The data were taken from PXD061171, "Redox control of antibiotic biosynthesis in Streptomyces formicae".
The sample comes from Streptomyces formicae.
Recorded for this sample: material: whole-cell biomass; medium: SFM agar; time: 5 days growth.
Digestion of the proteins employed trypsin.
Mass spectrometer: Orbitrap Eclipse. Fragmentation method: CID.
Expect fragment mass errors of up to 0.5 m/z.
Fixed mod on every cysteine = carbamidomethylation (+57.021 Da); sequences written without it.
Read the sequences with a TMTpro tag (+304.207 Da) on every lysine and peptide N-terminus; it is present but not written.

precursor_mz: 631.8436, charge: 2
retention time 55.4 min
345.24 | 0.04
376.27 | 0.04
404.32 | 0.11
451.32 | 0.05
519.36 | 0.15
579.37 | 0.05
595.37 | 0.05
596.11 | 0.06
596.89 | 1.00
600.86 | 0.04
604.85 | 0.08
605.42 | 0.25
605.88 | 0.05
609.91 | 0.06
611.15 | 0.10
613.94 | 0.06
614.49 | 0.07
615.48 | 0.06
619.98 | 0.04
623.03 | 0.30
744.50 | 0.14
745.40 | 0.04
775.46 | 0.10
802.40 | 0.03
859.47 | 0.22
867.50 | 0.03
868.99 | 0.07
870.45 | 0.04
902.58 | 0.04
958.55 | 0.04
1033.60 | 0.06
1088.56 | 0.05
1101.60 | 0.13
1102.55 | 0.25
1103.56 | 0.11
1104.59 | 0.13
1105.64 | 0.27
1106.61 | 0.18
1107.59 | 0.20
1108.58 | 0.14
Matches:
- VGGPEGTWR: 99%
Mods: only the fixed ones; Calculated mass: 1261.6740 Da; Share of listed intensity explained: 23%; Bond coverage: 6 of 8; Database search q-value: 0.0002; Species: Streptomyces formicae; Neutral mass: 1261.673 Da; Residues whose order the peaks leave open: G3-P4, G6-T7
What each peak is: a1 376.27, b1 404.32, y4 519.36, b4 615.48, parent-H2O 2+ 623.03, b5 744.50, y7 802.40, y8 859.47, b7 902.58, b8 1088.56